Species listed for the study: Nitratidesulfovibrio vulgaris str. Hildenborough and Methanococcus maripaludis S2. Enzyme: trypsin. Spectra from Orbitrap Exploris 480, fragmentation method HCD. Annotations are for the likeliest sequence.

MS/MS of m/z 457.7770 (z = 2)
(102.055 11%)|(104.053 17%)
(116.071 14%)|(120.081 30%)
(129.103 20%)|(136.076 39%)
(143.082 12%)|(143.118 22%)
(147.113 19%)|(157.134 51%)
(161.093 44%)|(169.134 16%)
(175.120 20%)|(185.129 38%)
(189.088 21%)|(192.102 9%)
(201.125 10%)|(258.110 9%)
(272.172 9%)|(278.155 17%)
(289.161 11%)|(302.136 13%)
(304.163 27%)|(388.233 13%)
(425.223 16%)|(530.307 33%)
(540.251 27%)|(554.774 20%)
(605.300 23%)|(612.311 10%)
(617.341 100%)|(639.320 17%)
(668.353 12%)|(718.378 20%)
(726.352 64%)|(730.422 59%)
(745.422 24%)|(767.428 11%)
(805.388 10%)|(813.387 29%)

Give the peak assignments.
y1 +R (175.120); y3 +GG (289.161); y4 +V (388.233); y6 +AA (530.307); y7 +S (617.341); y8 +L (730.422); b2 +AL (185.129); a2 (157.134)

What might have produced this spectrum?
ALLSAAVGGR
Match confidence: almost certain

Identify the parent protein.
Chemotaxis protein CheA (cheA-2, Q72AN2, Nitratidesulfovibrio vulgaris), residues 262 to 271.

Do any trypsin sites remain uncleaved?
It has none.

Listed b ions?
b2.

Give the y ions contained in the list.
y1, y3, y4, y6, y7 and y8.